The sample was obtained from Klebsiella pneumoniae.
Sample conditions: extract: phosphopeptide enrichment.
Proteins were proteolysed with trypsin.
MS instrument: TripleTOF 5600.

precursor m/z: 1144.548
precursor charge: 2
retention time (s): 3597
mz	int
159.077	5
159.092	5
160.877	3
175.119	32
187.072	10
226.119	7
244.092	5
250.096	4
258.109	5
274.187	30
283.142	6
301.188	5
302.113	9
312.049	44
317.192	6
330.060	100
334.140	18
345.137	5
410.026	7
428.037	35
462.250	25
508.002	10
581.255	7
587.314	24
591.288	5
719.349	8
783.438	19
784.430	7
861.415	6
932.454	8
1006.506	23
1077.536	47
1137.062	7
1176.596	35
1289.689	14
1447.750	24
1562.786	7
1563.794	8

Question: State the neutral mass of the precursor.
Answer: First m/z − 1.00728, then × 2: 2287.081 Da.

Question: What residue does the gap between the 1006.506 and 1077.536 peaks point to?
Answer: The residue matching the gap of 71.030 is alanine (A), residue mass 71.037.

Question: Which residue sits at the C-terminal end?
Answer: R, arginine.

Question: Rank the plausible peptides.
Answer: GEFYTQDGTLVASTVQEGVMR
Probability: 99%
Not ruled out: -

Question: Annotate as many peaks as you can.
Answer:
m/z 175.119: y_1
m/z 462.250: y_4
m/z 591.288: y_5
m/z 719.349: y_6
m/z 1006.506: y_9
m/z 1077.536: y_10
m/z 1176.596: y_11
m/z 1289.689: y_12
m/z 1447.750: y_14
m/z 1562.786: y_15
m/z 187.072: b_2
m/z 334.140: b_3
m/z 159.077: a_2
m/z 244.092: internal QD
m/z 258.109: internal QE
m/z 1563.794: y_15 13C

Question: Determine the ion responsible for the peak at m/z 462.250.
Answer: You are looking at y_4 at m/z 462.250, which corresponds to the last 4 residues (GVMR), charge 1+.

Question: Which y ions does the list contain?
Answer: y1, y4, y5, y6, y9, y10, y11, y12, y14 and y15.